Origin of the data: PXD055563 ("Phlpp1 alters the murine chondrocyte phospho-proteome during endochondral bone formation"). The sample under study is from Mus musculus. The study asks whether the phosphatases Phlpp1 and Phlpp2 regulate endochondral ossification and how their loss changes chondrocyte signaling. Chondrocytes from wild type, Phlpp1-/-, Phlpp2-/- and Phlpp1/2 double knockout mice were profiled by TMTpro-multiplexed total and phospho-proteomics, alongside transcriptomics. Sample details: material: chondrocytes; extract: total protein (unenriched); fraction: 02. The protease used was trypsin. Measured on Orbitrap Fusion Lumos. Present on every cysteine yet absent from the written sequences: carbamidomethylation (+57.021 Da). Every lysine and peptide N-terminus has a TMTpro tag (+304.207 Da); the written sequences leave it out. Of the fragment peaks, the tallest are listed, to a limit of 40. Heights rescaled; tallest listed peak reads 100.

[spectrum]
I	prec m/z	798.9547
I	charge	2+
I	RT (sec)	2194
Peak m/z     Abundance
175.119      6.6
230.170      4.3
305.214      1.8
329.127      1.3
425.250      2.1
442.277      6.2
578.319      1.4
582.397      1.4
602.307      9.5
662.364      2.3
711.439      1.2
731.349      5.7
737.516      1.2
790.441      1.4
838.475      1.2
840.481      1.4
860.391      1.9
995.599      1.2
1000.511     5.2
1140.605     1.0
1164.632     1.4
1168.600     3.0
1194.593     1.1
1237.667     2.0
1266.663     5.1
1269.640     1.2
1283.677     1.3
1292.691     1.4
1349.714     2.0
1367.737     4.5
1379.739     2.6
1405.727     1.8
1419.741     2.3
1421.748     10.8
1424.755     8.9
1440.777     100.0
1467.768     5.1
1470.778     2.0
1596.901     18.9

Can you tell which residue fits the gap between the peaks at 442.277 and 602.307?
Observed difference: 160.030. Matching residue: cysteine (C) with carbamidomethylation. Residue mass: 160.031.

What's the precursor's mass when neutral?
Evaluating 2 × (m/z − 1.00728) gives 1595.895 Da.

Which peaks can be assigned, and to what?
175.119 -> y1, 442.277 -> y4, 602.307 -> y5, 731.349 -> y6, 860.391 -> y7, 737.516 -> b1, 995.599 -> b3, 578.319 -> b4²⁺, 662.364 -> b6²⁺, 425.250 -> y4-NH3, 790.441 -> p-NH3²⁺, 1596.901 -> p, 305.214 -> tag ion

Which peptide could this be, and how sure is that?
KEECPAVR [0.99]